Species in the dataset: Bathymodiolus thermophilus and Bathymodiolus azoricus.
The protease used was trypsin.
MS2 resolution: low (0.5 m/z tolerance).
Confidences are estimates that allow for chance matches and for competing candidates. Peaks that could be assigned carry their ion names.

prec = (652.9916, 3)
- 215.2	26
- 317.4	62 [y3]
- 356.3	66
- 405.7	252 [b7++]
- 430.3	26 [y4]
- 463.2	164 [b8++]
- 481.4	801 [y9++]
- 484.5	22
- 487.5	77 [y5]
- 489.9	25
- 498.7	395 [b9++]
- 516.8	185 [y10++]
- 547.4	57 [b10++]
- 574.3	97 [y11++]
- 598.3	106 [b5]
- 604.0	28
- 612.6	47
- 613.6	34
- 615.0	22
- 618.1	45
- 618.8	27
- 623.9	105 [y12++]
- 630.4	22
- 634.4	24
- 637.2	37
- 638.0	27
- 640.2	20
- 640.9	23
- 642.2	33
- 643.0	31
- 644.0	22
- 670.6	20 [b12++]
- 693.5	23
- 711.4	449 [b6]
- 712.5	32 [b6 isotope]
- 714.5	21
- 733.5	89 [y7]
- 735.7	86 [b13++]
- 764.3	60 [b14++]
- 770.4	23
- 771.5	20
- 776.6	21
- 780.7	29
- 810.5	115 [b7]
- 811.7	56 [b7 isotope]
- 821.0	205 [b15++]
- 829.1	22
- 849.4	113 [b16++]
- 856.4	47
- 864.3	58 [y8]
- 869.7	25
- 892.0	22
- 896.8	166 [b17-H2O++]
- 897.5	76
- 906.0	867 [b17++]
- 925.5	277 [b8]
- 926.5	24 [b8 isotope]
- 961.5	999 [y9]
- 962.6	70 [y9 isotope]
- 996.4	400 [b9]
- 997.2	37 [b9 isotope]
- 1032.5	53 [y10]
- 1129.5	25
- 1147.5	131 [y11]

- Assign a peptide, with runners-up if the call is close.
  HSMELLVDAPMDMGLGIK, 99%

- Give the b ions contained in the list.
  b5, b6, b7, b8, b9, b10, b12, b13, b14, b15, b16 and b17.

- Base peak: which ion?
  m/z 961.5 is y9: the last 9 residues (PMDMGLGIK), charge 1+.